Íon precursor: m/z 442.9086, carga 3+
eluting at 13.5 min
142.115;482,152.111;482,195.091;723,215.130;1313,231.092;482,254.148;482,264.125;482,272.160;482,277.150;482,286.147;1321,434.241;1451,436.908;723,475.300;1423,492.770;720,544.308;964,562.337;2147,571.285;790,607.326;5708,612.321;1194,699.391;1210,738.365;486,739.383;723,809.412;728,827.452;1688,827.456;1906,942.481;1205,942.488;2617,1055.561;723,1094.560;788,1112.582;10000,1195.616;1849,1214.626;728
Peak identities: y2²⁺ +RK at 152.111, y4 +AT at 475.300, y5 +S at 562.337, y6 +H at 699.391, y8 +AG at 827.452, y9 +D at 942.481, y10 +L at 1055.561, y11 +G at 1112.582, y12²⁺ +T at 607.326, b3 +LTG at 272.160, y7-NH3 at 739.383, y11-H2O at 1094.560, y12-H2O at 1195.616, b3-H2O at 254.148, p-H2O³⁺ at 436.908
Sequences that fit:
1) LTGLDAGHSATRK: 0.99
Modified residues: none
Elemental formula: C55H95N19O19
Mass error: -0.9 ppm
Share of listed intensity explained: 64%
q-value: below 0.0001
Source protein: Sulfate anion transporter 1 (Slc26a1, P58735)
Organism: Mus musculus
Precursor neutral mass: 1325.704 Da

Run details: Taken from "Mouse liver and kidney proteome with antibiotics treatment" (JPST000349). Organism of origin: Mus musculus. Sample details: material: liver. Digestion of the proteins employed trypsin. Acquisition was done on TripleTOF 5600.